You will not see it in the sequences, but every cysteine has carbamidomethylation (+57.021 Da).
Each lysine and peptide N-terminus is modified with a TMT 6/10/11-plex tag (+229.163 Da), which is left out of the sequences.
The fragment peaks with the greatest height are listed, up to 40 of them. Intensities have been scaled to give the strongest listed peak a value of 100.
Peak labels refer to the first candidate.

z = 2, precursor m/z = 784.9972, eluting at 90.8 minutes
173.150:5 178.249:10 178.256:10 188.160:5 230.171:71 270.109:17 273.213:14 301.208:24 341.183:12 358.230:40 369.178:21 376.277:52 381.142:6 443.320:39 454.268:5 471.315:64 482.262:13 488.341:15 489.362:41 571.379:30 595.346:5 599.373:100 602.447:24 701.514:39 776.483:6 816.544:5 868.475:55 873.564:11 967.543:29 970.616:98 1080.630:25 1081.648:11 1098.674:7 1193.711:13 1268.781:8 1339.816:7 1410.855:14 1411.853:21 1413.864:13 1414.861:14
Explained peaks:
cleaved tag 230.17
internal PGD 270.11
a1 273.21
b1 301.21
b2 358.23
internal PGDV 369.18
y1 376.28
a3 443.32
b3 471.32
internal PGDVI 482.26
y2 489.36
a4 571.38
internal PGDVII 595.35
b4 599.37
y3 602.45
y4 701.51
parent-NH3^2 776.48
y5 816.54
b7 868.48
y6 873.56
b8 967.54
y7 970.62
b9 1080.63
y8-NH3 1081.65
y8 1098.67
b10 1193.71
y10 1268.78
Putative peptide: AGLQPGDVIIK (confidence 99%)
Molecular formula: C66[13C]8H127N15[15N]2O19; Precursor mass error: +6.1 ppm; Intensity explained: 86%; Bond coverage: 10 of 10; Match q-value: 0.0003; Source protein: Carboxyl-terminal protease (Dhaf_4739, B8FYY2); Protein's organism: Desulfitobacterium hafniense; Observed mass: 1567.980 Da

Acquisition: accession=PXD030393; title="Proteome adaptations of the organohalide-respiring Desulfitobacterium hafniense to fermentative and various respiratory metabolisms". Source organism: Desulfitobacterium hafniense DCB-2. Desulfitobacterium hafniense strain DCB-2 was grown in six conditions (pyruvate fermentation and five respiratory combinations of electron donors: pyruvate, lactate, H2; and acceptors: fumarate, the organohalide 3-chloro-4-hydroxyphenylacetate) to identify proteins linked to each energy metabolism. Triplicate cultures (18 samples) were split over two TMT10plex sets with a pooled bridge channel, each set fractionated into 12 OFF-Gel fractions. Cell pellets sonicated, SDS-solubilised, FASP digestion with Lys-C/trypsin, TMT10plex labelling, pooled, OFF-Gel fractionation into 12 fractions; nano RP C18 LC on Orbitrap Fusion Lumos, top-speed DDA with HCD. Sample conditions: strain: DCB-2; material: cells; extract: OFF-Gel peptide fraction; fraction: 03. Proteins were digested with trypsin. Fragmentation was carried out by HCD, with Orbitrap Fusion Lumos as the instrument.